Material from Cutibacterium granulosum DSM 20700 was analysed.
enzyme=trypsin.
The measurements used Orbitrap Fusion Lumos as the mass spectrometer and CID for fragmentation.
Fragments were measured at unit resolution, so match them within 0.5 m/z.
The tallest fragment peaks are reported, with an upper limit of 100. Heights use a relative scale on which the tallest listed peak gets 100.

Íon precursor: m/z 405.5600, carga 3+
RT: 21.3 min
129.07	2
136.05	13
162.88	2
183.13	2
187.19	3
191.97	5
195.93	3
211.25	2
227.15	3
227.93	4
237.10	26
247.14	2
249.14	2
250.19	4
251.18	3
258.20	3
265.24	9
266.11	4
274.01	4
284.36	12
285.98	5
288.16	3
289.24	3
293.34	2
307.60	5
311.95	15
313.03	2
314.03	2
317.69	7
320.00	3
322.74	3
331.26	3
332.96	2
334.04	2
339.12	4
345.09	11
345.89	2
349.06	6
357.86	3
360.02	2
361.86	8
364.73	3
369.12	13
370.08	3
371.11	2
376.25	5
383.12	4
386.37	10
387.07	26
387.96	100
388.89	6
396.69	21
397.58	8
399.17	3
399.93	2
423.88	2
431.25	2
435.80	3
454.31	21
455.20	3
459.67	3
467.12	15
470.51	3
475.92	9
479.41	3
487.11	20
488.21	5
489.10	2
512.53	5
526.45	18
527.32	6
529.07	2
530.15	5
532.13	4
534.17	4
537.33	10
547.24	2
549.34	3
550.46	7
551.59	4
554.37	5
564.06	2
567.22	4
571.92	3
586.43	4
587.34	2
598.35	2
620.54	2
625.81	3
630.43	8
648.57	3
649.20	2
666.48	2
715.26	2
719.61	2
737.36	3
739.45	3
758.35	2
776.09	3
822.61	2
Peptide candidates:
* YTQGVVIAAHR (prob. 0.99)
Formula: C54H87N17O15; Precursor error: +1.2 ppm; Intensity explained: 20%; Species: Cutibacterium granulosum; Neutral mass: 1213.658 Da; Stretches of unproven order: G4-V5, A8-R11
Labelled peaks: a2 (237.10), y4 (454.31), y10 2+ (526.45), immonium Y (136.05), y5 2+ (284.36), b2 (265.24), y9 2+ (475.92), b6-H2O (630.43), b5 (549.34), y4 iso1 (455.20), y8 (822.61), y6 (666.48)